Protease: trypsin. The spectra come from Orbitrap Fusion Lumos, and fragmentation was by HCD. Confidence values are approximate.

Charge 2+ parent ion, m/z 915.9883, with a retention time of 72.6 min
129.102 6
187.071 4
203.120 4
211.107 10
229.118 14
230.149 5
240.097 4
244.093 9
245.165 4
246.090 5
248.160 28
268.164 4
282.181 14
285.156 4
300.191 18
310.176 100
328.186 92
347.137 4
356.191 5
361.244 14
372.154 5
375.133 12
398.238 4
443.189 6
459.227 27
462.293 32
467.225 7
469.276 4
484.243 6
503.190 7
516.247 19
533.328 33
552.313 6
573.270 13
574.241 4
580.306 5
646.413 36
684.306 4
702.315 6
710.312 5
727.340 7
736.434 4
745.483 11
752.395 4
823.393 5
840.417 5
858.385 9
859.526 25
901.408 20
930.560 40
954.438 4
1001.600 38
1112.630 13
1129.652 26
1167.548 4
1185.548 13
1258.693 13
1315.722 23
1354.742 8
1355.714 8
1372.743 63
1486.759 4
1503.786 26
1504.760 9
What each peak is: {"248.160": "y2 +TK", "361.244": "y3 +I", "462.293": "y4 +T", "533.328": "y5 +A", "646.413": "y6 +L", "745.483": "y7 +V", "859.526": "y8 +N", "930.560": "y9 +A", "1001.600": "y10 +A", "1129.652": "y11 +Q", "1258.693": "y12 +E", "1315.722": "y13 +G", "1372.743": "y14 +G", "1503.786": "y15 +M", "752.395": "y15^2", "229.118": "b2 +[Formyl]-IS", "328.186": "b3 +V", "459.227": "b4 +M", "516.247": "b5 +G", "573.270": "b6 +G", "702.315": "b7 +E", "901.408": "b9 +QA", "1185.548": "b12 +ANV", "129.102": "y1-18", "230.149": "y2-18", "1112.630": "y11-17", "1354.742": "y14-18", "1355.714": "y14-17", "1486.759": "y15-17", "211.107": "b2-18", "310.176": "b3-18", "684.306": "b7-18", "954.438": "b10-18", "1167.548": "b12-18", "300.191": "a3", "187.071": "int GE", "244.093": "int GGE", "246.090": "int MGG", "285.156": "int ANV", "356.191": "int AANV", "372.154": "int GGEQ", "375.133": "int MGGE", "398.238": "int ANVL"}
Suggested sequence: [Formyl]-ISVMGGEQAANVLATITK
Posterior probability: 0.70
Competing matches: IS[Formyl]VMGGEQAANVLATITK 0.20
The doubt is over which residue is modified.